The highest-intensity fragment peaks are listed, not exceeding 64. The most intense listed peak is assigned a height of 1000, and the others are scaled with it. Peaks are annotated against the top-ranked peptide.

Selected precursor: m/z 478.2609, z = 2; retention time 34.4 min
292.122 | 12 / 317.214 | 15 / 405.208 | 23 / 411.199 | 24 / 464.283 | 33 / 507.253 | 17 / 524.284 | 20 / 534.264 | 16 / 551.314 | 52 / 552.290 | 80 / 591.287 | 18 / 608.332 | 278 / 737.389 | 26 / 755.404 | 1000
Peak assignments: 317.214 y(3); 405.208 b(4); 464.283 y(4); 551.314 y(5); 608.332 y(6); 737.389 y(7)-H2O; 755.404 y(7)
Interpretation: SIFGSFLGK 0.99
Chemical formula: C46H70N10O12
Monoisotopic mass: 954.5175 Da
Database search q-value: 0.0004
Protein: PH domain-containing protein (PDIGIT_LOCUS1095, A0A9W4U303)
Protein's organism: Periconia digitata
Neutral mass: 954.507 Da
Cleavage: one end was not made by the enzyme

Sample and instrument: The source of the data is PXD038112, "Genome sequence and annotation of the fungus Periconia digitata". Origin (species): Periconia digitata. Recorded for this sample: strain: Y3 (CNCM I-4278); material: mycelium. For digestion, trypsin was used. Acquired on timsTOF Pro.